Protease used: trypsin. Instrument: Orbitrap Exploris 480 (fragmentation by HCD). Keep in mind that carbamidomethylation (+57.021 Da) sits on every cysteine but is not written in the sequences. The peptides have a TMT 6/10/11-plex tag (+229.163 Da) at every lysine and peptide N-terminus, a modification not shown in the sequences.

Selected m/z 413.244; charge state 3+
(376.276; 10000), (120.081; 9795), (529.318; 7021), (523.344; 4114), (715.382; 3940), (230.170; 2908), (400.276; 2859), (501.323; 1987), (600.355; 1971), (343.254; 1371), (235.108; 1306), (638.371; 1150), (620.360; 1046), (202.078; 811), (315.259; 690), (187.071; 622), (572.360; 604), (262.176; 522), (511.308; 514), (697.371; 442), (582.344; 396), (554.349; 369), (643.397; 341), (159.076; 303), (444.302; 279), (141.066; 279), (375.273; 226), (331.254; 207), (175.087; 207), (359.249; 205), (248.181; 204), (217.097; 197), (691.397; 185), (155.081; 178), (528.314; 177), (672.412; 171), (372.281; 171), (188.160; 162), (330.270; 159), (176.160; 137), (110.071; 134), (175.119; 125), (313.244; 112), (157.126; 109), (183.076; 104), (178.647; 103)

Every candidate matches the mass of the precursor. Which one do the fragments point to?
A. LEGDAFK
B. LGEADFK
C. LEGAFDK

(B)

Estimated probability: 0.98
Labelled peaks:
120.081  Imm-F
159.076  int. GE-CO
187.071  int. GE
230.170  cleaved tag
262.176  y2²⁺
315.259  a1
343.254  b1
359.249  y1-NH3
372.281  a2
376.276  y1
400.276  b2
501.323  a3
511.308  b3-H2O
523.344  y2
529.318  b3
572.360  a4
582.344  b4-H2O
600.355  b4
620.360  y3-H2O
638.371  y3
691.397  y4-H2O
697.371  b5-H2O
715.382  b5